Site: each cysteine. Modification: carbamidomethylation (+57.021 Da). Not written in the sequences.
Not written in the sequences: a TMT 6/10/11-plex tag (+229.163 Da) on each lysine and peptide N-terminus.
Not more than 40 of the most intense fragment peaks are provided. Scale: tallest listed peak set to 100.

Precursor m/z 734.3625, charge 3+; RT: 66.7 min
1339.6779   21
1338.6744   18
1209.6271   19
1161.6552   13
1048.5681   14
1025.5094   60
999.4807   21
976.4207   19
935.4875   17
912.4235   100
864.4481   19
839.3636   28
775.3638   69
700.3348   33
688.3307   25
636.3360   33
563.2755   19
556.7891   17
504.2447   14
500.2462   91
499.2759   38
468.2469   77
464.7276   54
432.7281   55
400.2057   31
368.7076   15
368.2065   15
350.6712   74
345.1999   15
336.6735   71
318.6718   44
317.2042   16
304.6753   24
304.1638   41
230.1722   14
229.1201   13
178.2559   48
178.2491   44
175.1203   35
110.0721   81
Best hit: DM[Oxidation]AHVEAIIHSM[Oxidation]TAEER
Match probability: 99%
Mods: oxidation on M2 and oxidation on M12 | Theoretical neutral mass: 2200.0455 Da | Explained intensity: 73% | From protein: Signal recognition particle protein (ffh, B8FRL7) | Location: 367-383 | Protein's organism: Desulfitobacterium hafniense | Measured neutral mass: 2200.066 Da
Labelled peaks: 110.0721 = Imm-H, 175.1203 = y1, 229.1201 = internal VE, 230.1722 = tag ion, 304.1638 = y2, 317.2042 = a1, 345.1999 = b1, 350.6712 = b4++, 400.2057 = b5++, 464.7276 = b6++, 499.2759 = b3-CH4SO, 500.2462 = b7++, 504.2447 = y4, 556.7891 = b8++, 563.2755 = b3, 636.3360 = b4-CH4SO, 688.3307 = y6-CH4SO, 700.3348 = b4, 775.3638 = y7-CH4SO, 839.3636 = y7, 864.4481 = b6-CH4SO, 912.4235 = y8-CH4SO, 935.4875 = b7-CH4SO, 976.4207 = y8, 999.4807 = b7, 1025.5094 = y9-CH4SO, 1048.5681 = b8-CH4SO, 1161.6552 = b9-CH4SO, 1209.6271 = y11-CH4SO, 1338.6744 = y12-CH4SO, 1339.6779 = y12-CH4SO M+1

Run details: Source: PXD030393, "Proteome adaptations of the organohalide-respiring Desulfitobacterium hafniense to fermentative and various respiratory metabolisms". The origin of the sample is Desulfitobacterium hafniense DCB-2. Sample details: strain: DCB-2; material: cells; extract: OFF-Gel peptide fraction; fraction: 03. Digestion protease: trypsin. Spectra from Orbitrap Fusion Lumos, fragmentation method HCD.